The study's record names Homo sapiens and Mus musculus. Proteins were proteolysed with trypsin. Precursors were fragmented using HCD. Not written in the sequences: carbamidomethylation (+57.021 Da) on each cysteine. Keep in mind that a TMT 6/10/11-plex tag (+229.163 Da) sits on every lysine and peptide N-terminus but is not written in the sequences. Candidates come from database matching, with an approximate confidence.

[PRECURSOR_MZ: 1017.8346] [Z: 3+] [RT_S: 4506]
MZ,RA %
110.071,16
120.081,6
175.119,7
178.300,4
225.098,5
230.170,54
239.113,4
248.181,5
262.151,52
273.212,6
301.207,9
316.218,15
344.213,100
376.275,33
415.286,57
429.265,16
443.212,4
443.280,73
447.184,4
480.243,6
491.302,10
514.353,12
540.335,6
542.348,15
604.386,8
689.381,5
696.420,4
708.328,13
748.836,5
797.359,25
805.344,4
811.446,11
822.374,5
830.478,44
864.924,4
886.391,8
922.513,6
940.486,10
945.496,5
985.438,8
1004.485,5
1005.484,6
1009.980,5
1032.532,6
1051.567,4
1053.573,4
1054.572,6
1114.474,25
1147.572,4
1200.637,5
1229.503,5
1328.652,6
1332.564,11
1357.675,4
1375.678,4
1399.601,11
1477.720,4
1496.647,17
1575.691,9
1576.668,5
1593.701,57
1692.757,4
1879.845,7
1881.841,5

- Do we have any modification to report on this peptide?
  Yes. The peptide carries the following: oxidation on M4.

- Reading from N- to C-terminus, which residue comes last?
  Lysine (K).

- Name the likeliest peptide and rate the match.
  AQIM[Oxidation]ADELFSSHTDLDSDPELDK 99%

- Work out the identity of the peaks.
  230.17 (tag ion), 830.48 (y5+), 376.28 (y1+), 429.27 (b2+), 110.07 (Imm-H), 542.35 (b3+), 514.35 (a3+), 811.45 (b6-CH4SO+), 491.30 (y2+), 940.49 (b7-CH4SO+), 301.21 (b1+), 604.39 (y3+), 120.08 (Imm-F), 1005.48 (b7+ isotope), 1032.53 (y7+), 273.21 (a1+), 689.38 (b4+), 1004.49 (b7+), 945.50 (y6+), 1200.64 (b9-CH4SO+), 1147.57 (y8+), 1053.57 (b8-CH4SO+), 1375.68 (y10+), 1357.68 (y10-H2O+), 696.42 (b5-CH4SO+)
Apparently also in the isolation window: NVPPGLDEYNPFSDSR/2 at m/z 1018.50, with 175.12 (y1+), 262.15 (y2+), 443.28 (b2+), 540.34 (b3+), 708.33 (y6+), 822.37 (y7+), 922.51 (b7+), 985.44 (y8+), 1114.47 (y9+), 1229.50 (y10+), 1399.60 (y12+)